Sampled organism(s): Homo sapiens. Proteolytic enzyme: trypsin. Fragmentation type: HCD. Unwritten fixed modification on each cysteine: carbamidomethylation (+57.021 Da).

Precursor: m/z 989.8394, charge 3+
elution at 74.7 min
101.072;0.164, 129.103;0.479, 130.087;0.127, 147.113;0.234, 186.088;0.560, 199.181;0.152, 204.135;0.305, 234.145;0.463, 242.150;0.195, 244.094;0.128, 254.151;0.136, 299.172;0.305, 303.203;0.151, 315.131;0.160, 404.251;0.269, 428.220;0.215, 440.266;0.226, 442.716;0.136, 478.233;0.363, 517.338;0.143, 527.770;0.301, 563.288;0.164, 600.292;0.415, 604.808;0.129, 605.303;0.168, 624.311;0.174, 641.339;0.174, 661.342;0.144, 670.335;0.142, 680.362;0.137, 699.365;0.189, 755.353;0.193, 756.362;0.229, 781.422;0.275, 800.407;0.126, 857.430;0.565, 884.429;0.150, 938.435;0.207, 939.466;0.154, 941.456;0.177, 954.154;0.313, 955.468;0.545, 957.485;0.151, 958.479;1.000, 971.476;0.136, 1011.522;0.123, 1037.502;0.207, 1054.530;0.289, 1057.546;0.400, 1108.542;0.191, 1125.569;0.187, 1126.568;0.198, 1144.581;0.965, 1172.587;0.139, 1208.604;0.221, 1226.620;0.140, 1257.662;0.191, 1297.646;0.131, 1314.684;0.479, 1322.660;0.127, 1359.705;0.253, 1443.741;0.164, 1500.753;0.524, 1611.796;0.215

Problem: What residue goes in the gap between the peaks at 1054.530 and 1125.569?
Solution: The two peaks differ by 71.039; this matches alanine (A), residue mass 71.037.

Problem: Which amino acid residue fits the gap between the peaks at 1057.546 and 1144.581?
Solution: The step is 87.035; serine (S) has residue mass 87.032 and matches it.

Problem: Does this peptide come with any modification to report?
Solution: Yes. Modification list: carbamylation on the N-terminus.

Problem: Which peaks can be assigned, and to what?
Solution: y_1 = 147.113, y_2 = 204.135, y_3 = 303.203, y_4 = 440.266, y_5 = 600.292, y_6 = 699.365, y_7 = 800.407, y_8 = 857.430, y_9 = 958.479, y_10 = 1057.546, y_11 = 1144.581, y_12 = 1257.662, y_13 = 1314.684, y_14 = 1443.741, y_15 = 1500.753, y_19++ = 957.485, b_3 = 428.220, b_5 = 641.339, b_6 = 756.362, b_7 = 884.429, b_7++ = 442.716, b_8 = 955.468, b_8++ = 478.233, b_9 = 1054.530, b_9++ = 527.770, b_10 = 1125.569, b_10++ = 563.288, b_11 = 1226.620, y_1-H2O = 129.103, y_1-NH3 = 130.087, y_9-NH3 = 941.456, y_11-H2O = 1126.568, y_13-NH3 = 1297.646, y_16-NH3 = 1611.796, b_5-NH3 = 624.311, b_8-NH3 = 938.435, b_9-NH3 = 1037.502, b_10-NH3 = 1108.542, b_11-H2O = 1208.604, b_11-H2O++ = 604.808, b_11-NH3++ = 605.303, b_12-NH3 = 1322.660, b_12-H2O++ = 661.342, internal QG = 186.088, internal LQ = 242.150, internal DQ = 244.094, internal QAV = 299.172, internal DQA = 315.131, Imm-Q = 101.072

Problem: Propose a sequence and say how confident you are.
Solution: (carb)-KQQNVDQAVATLQGEGLSVTGTVCHVGK (99%)

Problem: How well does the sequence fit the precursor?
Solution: By calculation the m/z is 989.8366, which means an error of +2.8 ppm.

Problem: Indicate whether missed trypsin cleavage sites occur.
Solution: 1 missed: after K1.

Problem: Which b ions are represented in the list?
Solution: b3, b5, b6, b7, b8, b9, b10 and b11.